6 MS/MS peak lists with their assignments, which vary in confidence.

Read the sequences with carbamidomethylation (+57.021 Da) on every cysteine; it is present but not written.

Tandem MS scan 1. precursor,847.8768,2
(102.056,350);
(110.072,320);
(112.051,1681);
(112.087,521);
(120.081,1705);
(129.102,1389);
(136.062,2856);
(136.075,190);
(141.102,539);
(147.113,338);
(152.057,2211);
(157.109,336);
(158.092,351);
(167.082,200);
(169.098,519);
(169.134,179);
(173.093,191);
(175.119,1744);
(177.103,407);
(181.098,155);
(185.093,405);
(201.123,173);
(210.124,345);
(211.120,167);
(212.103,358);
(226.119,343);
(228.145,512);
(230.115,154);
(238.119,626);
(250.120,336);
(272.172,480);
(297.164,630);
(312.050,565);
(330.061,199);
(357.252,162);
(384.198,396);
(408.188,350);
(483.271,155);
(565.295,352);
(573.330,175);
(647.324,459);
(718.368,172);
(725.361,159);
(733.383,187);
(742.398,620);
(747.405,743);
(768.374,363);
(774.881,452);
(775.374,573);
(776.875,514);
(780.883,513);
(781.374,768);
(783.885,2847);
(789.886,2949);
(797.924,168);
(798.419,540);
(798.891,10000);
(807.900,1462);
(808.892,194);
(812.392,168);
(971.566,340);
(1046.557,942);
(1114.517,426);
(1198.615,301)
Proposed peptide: RAS(ph)SVSSQSSTTGGFR
Probability: 85%
Runners-up: RASS(ph)VSSQSSTTGGFR, probability 5%
The site of the modification is ambiguous.
Calculated mass: 1693.7421 Da; Precursor error: -1.8 ppm; Bonds covered: 5 of 15; Order taken from the database: R1-A2, S3-V5, S6-Q8, S10-F15
Ion assignments for the first candidate:
(102.056,350) "none";
(110.072,320) "none";
(112.051,1681) "none";
(112.087,521) "imm. R-NH3";
(120.081,1705) "imm. F";
(129.102,1389) "none";
(136.062,2856) "none";
(136.075,190) "none";
(141.102,539) "none";
(147.113,338) "none";
(152.057,2211) "none";
(157.109,336) "y1-H2O";
(158.092,351) "y1-NH3";
(167.082,200) "none";
(169.098,519) "none";
(169.134,179) "none";
(173.093,191) "none";
(175.119,1744) "y1";
(177.103,407) "none";
(181.098,155) "none";
(185.093,405) "none";
(201.123,173) "none";
(210.124,345) "none";
(211.120,167) "b2-NH3";
(212.103,358) "none";
(226.119,343) "none";
(228.145,512) "b2";
(230.115,154) "none";
(238.119,626) "none";
(250.120,336) "none";
(272.172,480) "none";
(297.164,630) "b3-H3PO4";
(312.050,565) "none";
(330.061,199) "none";
(357.252,162) "none";
(384.198,396) "b4-H3PO4";
(408.188,350) "none";
(483.271,155) "b5-H3PO4";
(565.295,352) "none";
(573.330,175) "none";
(647.324,459) "none";
(718.368,172) "none";
(725.361,159) "y7";
(733.383,187) "none";
(742.398,620) "none";
(747.405,743) "none";
(768.374,363) "none";
(774.881,452) "none";
(775.374,573) "none";
(776.875,514) "none";
(780.883,513) "none";
(781.374,768) "none";
(783.885,2847) "none";
(789.886,2949) "none";
(797.924,168) "none";
(798.419,540) "none";
(798.891,10000) "prec-H3PO4^2";
(807.900,1462) "none";
(808.892,194) "none";
(812.392,168) "y8";
(971.566,340) "none";
(1046.557,942) "none";
(1114.517,426) "y11";
(1198.615,301) "none"

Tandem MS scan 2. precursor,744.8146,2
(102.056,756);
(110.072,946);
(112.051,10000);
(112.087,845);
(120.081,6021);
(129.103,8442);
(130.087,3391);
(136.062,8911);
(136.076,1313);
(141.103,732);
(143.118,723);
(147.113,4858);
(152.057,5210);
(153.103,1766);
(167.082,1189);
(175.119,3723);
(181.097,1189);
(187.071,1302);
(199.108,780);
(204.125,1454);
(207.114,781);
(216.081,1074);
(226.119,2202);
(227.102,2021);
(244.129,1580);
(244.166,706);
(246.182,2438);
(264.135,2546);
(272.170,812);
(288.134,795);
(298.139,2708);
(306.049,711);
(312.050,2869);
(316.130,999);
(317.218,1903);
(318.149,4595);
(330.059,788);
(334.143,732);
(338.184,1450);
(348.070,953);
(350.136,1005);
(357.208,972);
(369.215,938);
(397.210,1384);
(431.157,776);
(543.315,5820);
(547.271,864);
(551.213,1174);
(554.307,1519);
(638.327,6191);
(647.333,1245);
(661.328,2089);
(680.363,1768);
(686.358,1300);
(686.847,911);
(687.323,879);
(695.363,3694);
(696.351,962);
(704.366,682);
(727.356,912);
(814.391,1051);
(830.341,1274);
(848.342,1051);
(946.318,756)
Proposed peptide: (ac)-GSFDKS(ph)SDPEAVK
Probability: 50%
Runners-up: (ac)-GSFDKSS(ph)DPEAVK, probability 50%
The site of the modification is ambiguous.
Ion assignments for the first candidate:
(102.056,756) "imm. E";
(110.072,946) "none";
(112.051,10000) "none";
(112.087,845) "none";
(120.081,6021) "imm. F";
(129.103,8442) "y1-H2O";
(130.087,3391) "y1-NH3";
(136.062,8911) "none";
(136.076,1313) "none";
(141.103,732) "none";
(143.118,723) "none";
(147.113,4858) "y1";
(152.057,5210) "none";
(153.103,1766) "none";
(167.082,1189) "none";
(175.119,3723) "none";
(181.097,1189) "none";
(187.071,1302) "b2";
(199.108,780) "none";
(204.125,1454) "none";
(207.114,781) "none";
(216.081,1074) "none";
(226.119,2202) "none";
(227.102,2021) "none";
(244.129,1580) "none";
(244.166,706) "none";
(246.182,2438) "y2";
(264.135,2546) "none";
(272.170,812) "none";
(288.134,795) "none";
(298.139,2708) "PEA internal";
(306.049,711) "none";
(312.050,2869) "none";
(316.130,999) "b3-H2O";
(317.218,1903) "y3";
(318.149,4595) "none";
(330.059,788) "none";
(334.143,732) "b3";
(338.184,1450) "none";
(348.070,953) "none";
(350.136,1005) "SFD internal";
(357.208,972) "none";
(369.215,938) "none";
(397.210,1384) "PEAV internal";
(431.157,776) "b4-H2O";
(543.315,5820) "y5";
(547.271,864) "none";
(551.213,1174) "none";
(554.307,1519) "none";
(638.327,6191) "none";
(647.333,1245) "none";
(661.328,2089) "none";
(680.363,1768) "none";
(686.358,1300) "none";
(686.847,911) "none";
(687.323,879) "none";
(695.363,3694) "none";
(696.351,962) "none";
(704.366,682) "none";
(727.356,912) "y7-H2O";
(814.391,1051) "y8-H3PO4";
(830.341,1274) "none";
(848.342,1051) "b8-H3PO4";
(946.318,756) "b8"

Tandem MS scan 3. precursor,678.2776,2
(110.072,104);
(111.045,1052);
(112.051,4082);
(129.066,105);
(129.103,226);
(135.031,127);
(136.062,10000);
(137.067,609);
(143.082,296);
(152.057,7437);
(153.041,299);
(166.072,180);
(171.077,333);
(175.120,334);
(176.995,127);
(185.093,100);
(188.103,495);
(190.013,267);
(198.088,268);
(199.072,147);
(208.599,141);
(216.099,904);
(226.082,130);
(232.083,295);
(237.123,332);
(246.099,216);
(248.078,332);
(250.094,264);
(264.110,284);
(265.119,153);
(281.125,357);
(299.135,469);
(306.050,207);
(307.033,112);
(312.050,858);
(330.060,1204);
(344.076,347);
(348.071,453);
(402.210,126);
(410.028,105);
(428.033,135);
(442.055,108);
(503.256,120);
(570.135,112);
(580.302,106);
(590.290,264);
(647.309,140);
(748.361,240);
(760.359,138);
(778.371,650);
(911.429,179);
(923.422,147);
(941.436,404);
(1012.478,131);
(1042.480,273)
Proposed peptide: NTTYTSSTASS(ph)R
Probability: 40%
Runners-up: NTTYTSSTAS(ph)SR, probability 35%; NTTYTSST(ph)ASSR, probability 5%
The site of the modification is ambiguous.
Ion assignments for the first candidate:
(110.072,104) "none";
(111.045,1052) "none";
(112.051,4082) "none";
(129.066,105) "none";
(129.103,226) "none";
(135.031,127) "none";
(136.062,10000) "none";
(137.067,609) "none";
(143.082,296) "none";
(152.057,7437) "none";
(153.041,299) "none";
(166.072,180) "none";
(171.077,333) "none";
(175.120,334) "y1";
(176.995,127) "none";
(185.093,100) "none";
(188.103,495) "a2";
(190.013,267) "none";
(198.088,268) "b2-H2O";
(199.072,147) "b2-NH3";
(208.599,141) "none";
(216.099,904) "b2";
(226.082,130) "none";
(232.083,295) "none";
(237.123,332) "none";
(246.099,216) "none";
(248.078,332) "none";
(250.094,264) "none";
(264.110,284) "none";
(265.119,153) "none";
(281.125,357) "none";
(299.135,469) "b3-H2O";
(306.050,207) "none";
(307.033,112) "none";
(312.050,858) "none";
(330.060,1204) "none";
(344.076,347) "none";
(348.071,453) "none";
(402.210,126) "y4-H3PO4";
(410.028,105) "none";
(428.033,135) "none";
(442.055,108) "none";
(503.256,120) "y5-H3PO4";
(570.135,112) "none";
(580.302,106) "none";
(590.290,264) "y6-H3PO4";
(647.309,140) "none";
(748.361,240) "none";
(760.359,138) "none";
(778.371,650) "y8-H3PO4";
(911.429,179) "none";
(923.422,147) "none";
(941.436,404) "y9-H3PO4";
(1012.478,131) "none";
(1042.480,273) "y10-H3PO4"

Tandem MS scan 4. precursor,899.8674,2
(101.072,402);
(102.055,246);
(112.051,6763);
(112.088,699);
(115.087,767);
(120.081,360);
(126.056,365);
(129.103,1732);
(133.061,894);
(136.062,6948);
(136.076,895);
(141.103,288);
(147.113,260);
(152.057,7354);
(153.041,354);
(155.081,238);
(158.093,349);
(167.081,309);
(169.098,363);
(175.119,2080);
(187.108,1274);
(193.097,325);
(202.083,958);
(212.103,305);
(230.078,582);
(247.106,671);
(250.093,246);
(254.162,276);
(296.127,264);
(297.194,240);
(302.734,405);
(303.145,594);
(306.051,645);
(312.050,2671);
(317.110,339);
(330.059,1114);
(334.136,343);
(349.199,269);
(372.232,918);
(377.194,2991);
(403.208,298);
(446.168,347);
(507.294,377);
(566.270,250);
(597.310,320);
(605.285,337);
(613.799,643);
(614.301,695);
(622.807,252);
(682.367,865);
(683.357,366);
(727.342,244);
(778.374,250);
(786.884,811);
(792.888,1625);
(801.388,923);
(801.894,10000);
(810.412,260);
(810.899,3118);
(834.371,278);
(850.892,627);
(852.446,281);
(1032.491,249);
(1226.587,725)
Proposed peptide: GYRPPSS(ph)QIS(ph)YGGNR
Probability: 45%
Runners-up: GYRPPS(ph)SQIS(ph)YGGNR, probability 30%; GYRPPS(ph)S(ph)QISYGGNR, probability 5%
The site of the modification is ambiguous.
Ion assignments for the first candidate:
(101.072,402) "imm. Q";
(102.055,246) "none";
(112.051,6763) "none";
(112.088,699) "imm. R-NH3";
(115.087,767) "none";
(120.081,360) "none";
(126.056,365) "none";
(129.103,1732) "none";
(133.061,894) "none";
(136.062,6948) "none";
(136.076,895) "imm. Y";
(141.103,288) "none";
(147.113,260) "none";
(152.057,7354) "none";
(153.041,354) "none";
(155.081,238) "none";
(158.093,349) "y1-NH3";
(167.081,309) "none";
(169.098,363) "none";
(175.119,2080) "y1";
(187.108,1274) "none";
(193.097,325) "a2";
(202.083,958) "none";
(212.103,305) "none";
(230.078,582) "none";
(247.106,671) "none";
(250.093,246) "none";
(254.162,276) "none";
(296.127,264) "none";
(297.194,240) "none";
(302.734,405) "none";
(303.145,594) "none";
(306.051,645) "none";
(312.050,2671) "none";
(317.110,339) "none";
(330.059,1114) "none";
(334.136,343) "none";
(349.199,269) "a3";
(372.232,918) "none";
(377.194,2991) "b3";
(403.208,298) "y4";
(446.168,347) "none";
(507.294,377) "none";
(566.270,250) "y5";
(597.310,320) "none";
(605.285,337) "none";
(613.799,643) "none";
(614.301,695) "none";
(622.807,252) "none";
(682.367,865) "none";
(683.357,366) "none";
(727.342,244) "b7-H3PO4";
(778.374,250) "none";
(786.884,811) "none";
(792.888,1625) "none";
(801.388,923) "none";
(801.894,10000) "none";
(810.412,260) "none";
(810.899,3118) "none";
(834.371,278) "none";
(850.892,627) "prec-H3PO4^2";
(852.446,281) "none";
(1032.491,249) "none";
(1226.587,725) "none"

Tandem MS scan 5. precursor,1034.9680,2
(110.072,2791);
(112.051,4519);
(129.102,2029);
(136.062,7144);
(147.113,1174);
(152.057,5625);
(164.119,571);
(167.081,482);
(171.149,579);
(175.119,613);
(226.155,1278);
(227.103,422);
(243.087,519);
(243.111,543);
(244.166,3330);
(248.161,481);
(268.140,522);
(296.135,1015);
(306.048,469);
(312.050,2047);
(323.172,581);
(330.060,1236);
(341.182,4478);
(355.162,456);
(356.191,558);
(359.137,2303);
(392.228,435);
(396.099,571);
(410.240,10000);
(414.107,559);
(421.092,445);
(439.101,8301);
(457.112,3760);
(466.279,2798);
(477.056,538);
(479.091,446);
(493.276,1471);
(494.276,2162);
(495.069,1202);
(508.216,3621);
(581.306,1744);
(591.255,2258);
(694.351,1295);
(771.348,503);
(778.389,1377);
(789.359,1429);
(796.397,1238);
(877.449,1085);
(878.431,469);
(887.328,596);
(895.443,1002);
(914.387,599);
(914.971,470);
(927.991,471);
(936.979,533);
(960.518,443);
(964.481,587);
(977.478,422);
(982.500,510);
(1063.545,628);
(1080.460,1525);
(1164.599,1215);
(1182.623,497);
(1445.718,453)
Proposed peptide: VVTGHSNTVSVTPTT(ph)PS(ph)PK
Probability: 98%
Runners-up: n/a
Calculated mass: 2067.9279 Da; Precursor error: -3.1 ppm; Bonds covered: 8 of 18; Order taken from the database: V1-H5, N7-T8, V9-S10, V11-T12, P13-T15, P16-S17
Ion assignments:
(110.072,2791) "imm. H";
(112.051,4519) "none";
(129.102,2029) "y1-H2O";
(136.062,7144) "none";
(147.113,1174) "y1";
(152.057,5625) "none";
(164.119,571) "none";
(167.081,482) "none";
(171.149,579) "a2";
(175.119,613) "none";
(226.155,1278) "y2-H2O";
(227.103,422) "none";
(243.087,519) "none";
(243.111,543) "none";
(244.166,3330) "y2";
(248.161,481) "none";
(268.140,522) "none";
(296.135,1015) "TGH internal";
(306.048,469) "none";
(312.050,2047) "none";
(323.172,581) "none";
(330.060,1236) "none";
(341.182,4478) "none";
(355.162,456) "none";
(356.191,558) "none";
(359.137,2303) "none";
(392.228,435) "none";
(396.099,571) "none";
(410.240,10000) "y4-H3PO4";
(414.107,559) "none";
(421.092,445) "none";
(439.101,8301) "none";
(457.112,3760) "none";
(466.279,2798) "a5";
(477.056,538) "none";
(479.091,446) "none";
(493.276,1471) "none";
(494.276,2162) "b5";
(495.069,1202) "none";
(508.216,3621) "y4";
(581.306,1744) "b6";
(591.255,2258) "y5-H3PO4";
(694.351,1295) "none";
(771.348,503) "none";
(778.389,1377) "b8-H2O";
(789.359,1429) "y7-H3PO4";
(796.397,1238) "b8";
(877.449,1085) "b9-H2O";
(878.431,469) "b9-NH3";
(887.328,596) "y7";
(895.443,1002) "none";
(914.387,599) "none";
(914.971,470) "none";
(927.991,471) "none";
(936.979,533) "none";
(960.518,443) "none";
(964.481,587) "b10-H2O";
(977.478,422) "none";
(982.500,510) "b10";
(1063.545,628) "b11-H2O";
(1080.460,1525) "none";
(1164.599,1215) "b12-H2O";
(1182.623,497) "b12";
(1445.718,453) "none"

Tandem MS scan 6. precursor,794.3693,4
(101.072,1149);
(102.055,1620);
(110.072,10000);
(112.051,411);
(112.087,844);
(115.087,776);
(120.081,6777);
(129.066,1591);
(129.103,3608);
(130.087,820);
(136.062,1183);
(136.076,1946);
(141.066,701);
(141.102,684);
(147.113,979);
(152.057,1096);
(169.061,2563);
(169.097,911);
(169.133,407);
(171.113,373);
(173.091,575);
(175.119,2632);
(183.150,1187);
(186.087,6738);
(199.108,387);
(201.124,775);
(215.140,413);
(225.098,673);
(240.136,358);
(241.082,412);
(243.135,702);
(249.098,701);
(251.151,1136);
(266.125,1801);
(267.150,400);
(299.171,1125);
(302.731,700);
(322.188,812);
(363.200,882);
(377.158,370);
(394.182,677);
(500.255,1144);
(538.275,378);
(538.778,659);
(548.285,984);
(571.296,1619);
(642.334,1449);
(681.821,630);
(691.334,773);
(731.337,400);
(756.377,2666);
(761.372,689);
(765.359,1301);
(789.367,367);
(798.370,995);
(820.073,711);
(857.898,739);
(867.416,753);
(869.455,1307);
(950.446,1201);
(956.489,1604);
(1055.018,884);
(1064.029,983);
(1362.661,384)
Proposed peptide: GQLEEQHQPIALHSQSS(ph)MHSLNAAHTSR
Probability: 35%
Runners-up: GQLEEQHQPIALHS(ph)QSSMHSLNAAHTSR, probability 25%; GQLEEQHQPIALHSQS(ph)SMHSLNAAHTSR, probability 25%
The site of the modification is ambiguous.
Ion assignments for the first candidate:
(101.072,1149) "imm. Q";
(102.055,1620) "imm. E";
(110.072,10000) "imm. H";
(112.051,411) "none";
(112.087,844) "imm. R-NH3";
(115.087,776) "none";
(120.081,6777) "none";
(129.066,1591) "none";
(129.103,3608) "none";
(130.087,820) "none";
(136.062,1183) "none";
(136.076,1946) "none";
(141.066,701) "none";
(141.102,684) "none";
(147.113,979) "none";
(152.057,1096) "none";
(169.061,2563) "b2-NH3";
(169.097,911) "none";
(169.133,407) "none";
(171.113,373) "none";
(173.091,575) "none";
(175.119,2632) "y1";
(183.150,1187) "none";
(186.087,6738) "b2";
(199.108,387) "none";
(201.124,775) "SL internal";
(215.140,413) "LE-CO internal";
(225.098,673) "HS internal";
(240.136,358) "none";
(241.082,412) "none";
(243.135,702) "LE internal";
(249.098,701) "none";
(251.151,1136) "LH internal";
(266.125,1801) "QH internal";
(267.150,400) "none";
(299.171,1125) "b3";
(302.731,700) "none";
(322.188,812) "ALH internal";
(363.200,882) "y3";
(377.158,370) "none";
(394.182,677) "QHQ internal";
(500.255,1144) "y4";
(538.275,378) "y10-H2O^2";
(538.778,659) "none";
(548.285,984) "none";
(571.296,1619) "y5";
(642.334,1449) "y6";
(681.821,630) "none";
(691.334,773) "none";
(731.337,400) "none";
(756.377,2666) "y7";
(761.372,689) "none";
(765.359,1301) "none";
(789.367,367) "none";
(798.370,995) "y15-H3PO4^2";
(820.073,711) "none";
(857.898,739) "none";
(867.416,753) "none";
(869.455,1307) "y8";
(950.446,1201) "b8";
(956.489,1604) "y9";
(1055.018,884) "none";
(1064.029,983) "y20-H3PO4^2";
(1362.661,384) "none"

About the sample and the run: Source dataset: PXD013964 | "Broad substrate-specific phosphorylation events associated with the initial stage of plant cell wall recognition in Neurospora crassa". The analysed material came from Neurospora crassa. Peptides were produced with trypsin as the protease. The instrument in this experiment was Q Exactive.